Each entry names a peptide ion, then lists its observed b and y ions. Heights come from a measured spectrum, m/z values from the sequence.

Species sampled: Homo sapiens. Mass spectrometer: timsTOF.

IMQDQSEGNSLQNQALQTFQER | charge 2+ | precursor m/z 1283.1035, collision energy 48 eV
(579.289 100) = y4
(680.336 69) = y5
(703.308 59) = b6
(808.395 34) = y6
(992.516 32) = y8

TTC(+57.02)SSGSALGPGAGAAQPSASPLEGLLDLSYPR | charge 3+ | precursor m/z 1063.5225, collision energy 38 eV
(435.235 42) = y3
(522.267 57) = y4
(537.197 40) = b5
(635.351 27) = y5
(681.251 23) = b7
(686.877 47) = y12^2+
(730.393 59) = y13^2+
(750.378 29) = y6
(752.288 18) = b8
(857.954 23) = y16^2+
(863.462 70) = y7
(865.372 33) = b9
(922.393 48) = b10
(1019.446 58) = b11
(1021.531 35) = y20^2+
(1033.568 22) = y9
(1057.050 100) = y21^2+
(1076.468 38) = b12
(1134.087 31) = y23^2+
(1162.598 36) = y24^2+
(1204.526 26) = b14
(1254.658 50) = y26^2+
(1275.694 19) = y11
(1346.600 34) = b16
(1372.747 20) = y12
(1474.659 22) = b17

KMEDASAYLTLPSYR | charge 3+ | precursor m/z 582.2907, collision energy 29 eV
(261.637 50) = y4^2+
(425.214 90) = y3
(448.695 76) = b8^2+
(505.237 14) = b9^2+
(522.267 100) = y4
(635.351 36) = y5
(660.829 44) = b12^2+
(733.319 37) = b7
(736.399 63) = y6
(849.483 36) = y7
(896.382 23) = b8
(1009.466 17) = b9